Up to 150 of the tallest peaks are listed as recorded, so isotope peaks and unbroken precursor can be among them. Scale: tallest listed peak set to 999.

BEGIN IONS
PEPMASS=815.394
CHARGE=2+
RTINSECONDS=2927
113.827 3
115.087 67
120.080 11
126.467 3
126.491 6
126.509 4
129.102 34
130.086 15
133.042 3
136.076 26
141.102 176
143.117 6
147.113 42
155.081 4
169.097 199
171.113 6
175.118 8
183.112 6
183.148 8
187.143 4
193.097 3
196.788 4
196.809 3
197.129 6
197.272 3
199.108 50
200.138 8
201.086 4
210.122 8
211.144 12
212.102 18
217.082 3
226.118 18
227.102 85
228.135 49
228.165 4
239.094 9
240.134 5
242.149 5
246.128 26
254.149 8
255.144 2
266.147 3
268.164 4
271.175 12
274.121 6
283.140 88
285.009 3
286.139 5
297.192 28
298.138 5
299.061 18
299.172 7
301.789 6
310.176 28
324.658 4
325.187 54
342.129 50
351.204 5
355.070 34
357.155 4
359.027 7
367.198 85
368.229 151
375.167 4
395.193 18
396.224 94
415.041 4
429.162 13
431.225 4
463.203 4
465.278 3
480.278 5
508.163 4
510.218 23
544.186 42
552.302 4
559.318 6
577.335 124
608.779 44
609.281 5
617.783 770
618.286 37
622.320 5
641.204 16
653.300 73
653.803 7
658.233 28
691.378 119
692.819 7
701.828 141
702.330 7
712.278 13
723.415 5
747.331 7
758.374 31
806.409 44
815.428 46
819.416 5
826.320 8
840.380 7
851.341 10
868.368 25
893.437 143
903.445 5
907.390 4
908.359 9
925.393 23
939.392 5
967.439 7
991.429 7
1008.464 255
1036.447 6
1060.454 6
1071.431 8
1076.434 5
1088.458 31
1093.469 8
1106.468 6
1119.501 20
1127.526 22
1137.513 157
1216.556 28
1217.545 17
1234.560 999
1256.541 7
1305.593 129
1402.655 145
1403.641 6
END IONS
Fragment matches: y1-H2O (129.10), y1-NH3 (130.09), imm Y (136.08), internal PA-CO (141.10), internal GL-CO (143.12), y1 (147.11), internal PA (169.10), internal GL (171.11), internal LP-CO (183.15), internal PE-CO (199.11), a3 (200.14), b3-H2O (210.12), internal LP (211.14), internal NP (212.10), internal PE (227.10), b3 (228.14), internal GLP (268.16), a4 (297.19), internal APE (298.14), y2 (310.18), b4 (325.19), internal PED (342.13), y3 (367.20), a5 (368.23), internal PAPE (395.19), b5 (396.22), internal PEDS (429.16), y4 (480.28), internal PAPED (510.22), internal PEDSD (544.19), y5 (577.34), y11-H2O++ (608.78), y11-H2O++ 13C (609.28), y11++ (617.78), y11++ 13C (618.29), b7 (622.32), y12++ (653.30), y12++ 13C (653.80), internal PEDSDN (658.23), y6 (691.38), y13-H2O++ (692.82), y13++ (701.83), y13++ 13C (702.33), y14++ (758.37), y7 (806.41), y8 (893.44), y9-NH3 (991.43), y9 (1008.46), y10-H2O (1119.50), y10 (1137.51), y11-H2O (1216.56), y11 (1234.56), y12 (1305.59), y13 (1402.66)
First choice: GGLPAPEDSDNPLGYK, secure, 99%
Chemical formula: C71H108N18O26
Explained intensity: 86%
Bonds covered: 14 of 15
Neutral mass: 1628.773 Da
Order not fixed by the main ion series: none

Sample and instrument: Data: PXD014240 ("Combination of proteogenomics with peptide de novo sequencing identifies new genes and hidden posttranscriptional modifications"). Sample from Sordaria macrospora. Sample conditions: strain: R19027 (wild type); genotype: wild type; genome: PRJNA391581; material: mycelium; time: 7 days; medium: BMM liquid medium; method: trypsin digestion, pH 8. Protein digestion was performed with trypsin.